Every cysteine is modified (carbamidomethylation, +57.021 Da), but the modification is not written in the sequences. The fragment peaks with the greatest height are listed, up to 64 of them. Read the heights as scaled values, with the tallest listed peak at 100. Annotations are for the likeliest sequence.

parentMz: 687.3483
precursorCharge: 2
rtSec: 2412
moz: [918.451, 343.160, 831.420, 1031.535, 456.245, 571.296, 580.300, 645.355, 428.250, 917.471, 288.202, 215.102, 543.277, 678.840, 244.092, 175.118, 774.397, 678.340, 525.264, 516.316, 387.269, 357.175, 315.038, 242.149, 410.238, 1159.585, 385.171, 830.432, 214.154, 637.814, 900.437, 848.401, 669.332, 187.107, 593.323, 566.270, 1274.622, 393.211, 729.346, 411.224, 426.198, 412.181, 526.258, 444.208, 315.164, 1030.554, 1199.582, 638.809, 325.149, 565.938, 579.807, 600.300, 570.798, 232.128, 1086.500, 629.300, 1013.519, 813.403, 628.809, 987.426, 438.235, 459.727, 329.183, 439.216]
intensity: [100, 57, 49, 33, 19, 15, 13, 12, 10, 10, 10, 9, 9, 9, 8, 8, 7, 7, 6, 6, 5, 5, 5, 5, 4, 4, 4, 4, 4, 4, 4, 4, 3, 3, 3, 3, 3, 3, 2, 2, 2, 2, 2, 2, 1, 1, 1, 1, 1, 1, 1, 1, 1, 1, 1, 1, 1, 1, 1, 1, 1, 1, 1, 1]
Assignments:
175.118 y1
187.107 a2
214.154 int QL-CO
215.102 b2
242.149 int QL
244.092 int DQ
288.202 y2
315.164 a3
325.149 b3-H2O
329.183 int QLS
343.160 b3
357.175 int DQL
387.269 y3
428.250 a4
438.235 b4-H2O
439.216 b4-NH3
444.208 int DQLS
456.245 b4
459.727 y8++
516.316 y4
525.264 b5-H2O
543.277 b5
571.296 y10-H2O++
580.300 y10++
600.300 b6
628.809 y11-H2O++
629.300 y11-NH3++
637.814 y11++
645.355 y5
678.340 p-H2O++
678.840 p-NH3++
729.346 b7
774.397 y6
813.403 y7-H2O
831.420 y7
900.437 y8-H2O
918.451 y8
987.426 b9
1013.519 y9-H2O
1031.535 y9
1086.500 b10
1159.585 y10
1199.582 b11
1274.622 y11
Leading candidate: VDQLSGEQ[Deamidated]EVLR (confidence 99%)
Chemical formula: C57H96N16O23
Calculated mass: 1372.6834 Da
Precursor error: -1.0 ppm
Backbone bonds with an ion: 11 of 11
Protein's organism: Homo sapiens

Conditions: Sample: Homo sapiens. Cleavage enzyme: trypsin. Acquired with HCD fragmentation.